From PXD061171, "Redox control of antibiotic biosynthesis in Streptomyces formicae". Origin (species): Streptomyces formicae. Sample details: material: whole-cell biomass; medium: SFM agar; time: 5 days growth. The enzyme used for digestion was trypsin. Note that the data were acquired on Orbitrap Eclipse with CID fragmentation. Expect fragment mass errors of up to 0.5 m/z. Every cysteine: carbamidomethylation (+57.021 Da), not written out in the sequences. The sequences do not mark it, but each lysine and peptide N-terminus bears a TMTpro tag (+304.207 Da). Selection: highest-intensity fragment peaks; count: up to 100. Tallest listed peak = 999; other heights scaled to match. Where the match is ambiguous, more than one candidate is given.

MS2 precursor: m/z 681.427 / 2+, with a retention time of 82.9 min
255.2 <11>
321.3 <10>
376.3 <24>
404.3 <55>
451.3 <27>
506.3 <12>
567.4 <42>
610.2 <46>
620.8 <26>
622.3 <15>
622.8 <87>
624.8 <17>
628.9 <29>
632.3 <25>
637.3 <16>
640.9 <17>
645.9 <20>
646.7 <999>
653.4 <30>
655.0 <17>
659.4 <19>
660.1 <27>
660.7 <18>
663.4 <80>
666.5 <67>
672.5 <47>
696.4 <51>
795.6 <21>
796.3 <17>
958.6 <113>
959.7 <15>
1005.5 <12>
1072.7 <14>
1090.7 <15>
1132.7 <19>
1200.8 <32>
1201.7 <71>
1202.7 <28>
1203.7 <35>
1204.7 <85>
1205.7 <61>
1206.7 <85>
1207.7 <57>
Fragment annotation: {"y6": 696.4, "y7 +V": 795.6, "y8 +Y": 958.6, "b1 +V": 404.3, "b2 +Y": 567.4, "b3 +V": 666.5, "b7": 1090.7, "b7-H2O": 1072.7, "a1": 376.3, "precursor-H2O^2": 672.5}
Interpretation: VYVPLTLPR - high, 90%
Modified residues: only the fixed ones
Calculated monoisotopic mass: 1360.8403 Da
Explained intensity: 18%
Bond coverage: 4 of 8
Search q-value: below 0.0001
Protein's organism: Streptomyces formicae
Precursor neutral mass: 1360.839 Da
Residues whose order the peaks leave open: P4-L7, P8-R9